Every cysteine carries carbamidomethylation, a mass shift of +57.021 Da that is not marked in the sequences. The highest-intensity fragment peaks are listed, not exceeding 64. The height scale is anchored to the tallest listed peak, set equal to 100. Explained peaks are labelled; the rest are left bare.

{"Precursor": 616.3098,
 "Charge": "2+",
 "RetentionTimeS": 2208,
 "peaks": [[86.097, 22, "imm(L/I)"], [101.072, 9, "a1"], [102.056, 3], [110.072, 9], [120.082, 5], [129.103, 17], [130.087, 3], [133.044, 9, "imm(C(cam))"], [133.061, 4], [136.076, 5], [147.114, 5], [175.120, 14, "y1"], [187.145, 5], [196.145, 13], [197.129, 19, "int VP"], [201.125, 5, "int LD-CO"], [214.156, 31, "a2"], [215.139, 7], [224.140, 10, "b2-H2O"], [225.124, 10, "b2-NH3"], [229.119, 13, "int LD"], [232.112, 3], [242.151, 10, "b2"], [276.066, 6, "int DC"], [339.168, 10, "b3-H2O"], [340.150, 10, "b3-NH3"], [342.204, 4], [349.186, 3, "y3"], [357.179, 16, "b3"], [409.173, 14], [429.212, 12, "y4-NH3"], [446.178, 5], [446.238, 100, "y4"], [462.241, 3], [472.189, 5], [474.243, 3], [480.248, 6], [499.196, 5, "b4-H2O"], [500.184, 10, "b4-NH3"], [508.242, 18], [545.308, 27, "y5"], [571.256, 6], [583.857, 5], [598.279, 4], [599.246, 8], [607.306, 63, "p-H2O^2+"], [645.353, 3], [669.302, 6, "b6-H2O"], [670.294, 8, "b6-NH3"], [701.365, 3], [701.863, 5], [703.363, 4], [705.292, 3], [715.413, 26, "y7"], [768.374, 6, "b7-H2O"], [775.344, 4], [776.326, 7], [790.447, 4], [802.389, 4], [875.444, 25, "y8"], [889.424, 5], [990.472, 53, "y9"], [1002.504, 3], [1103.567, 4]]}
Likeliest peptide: QLDCVAVPSSR
How sure: confident
Lower-ranked matches: none found
Molecular formula: C50H86N16O18S; Bonds covered: 7 of 10; Taxon: Homo sapiens; Termini: one end was not made by the enzyme; Order not fixed by the main ion series: Q1-L2, V5-A6

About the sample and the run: Sampled organism(s): Homo sapiens. Sample conditions: strain: HEK293T; material: cells; genotype: overexpression of Flag-tagged human RIPK1; treatment: anti-Flag pull-down of Flag-RIPK1; extract: anti-Flag immunoprecipitate, in-gel tryptic digest. Proteins were cut into peptides with trypsin. The fragmentation method was HCD, and the measurements were made on Orbitrap Fusion.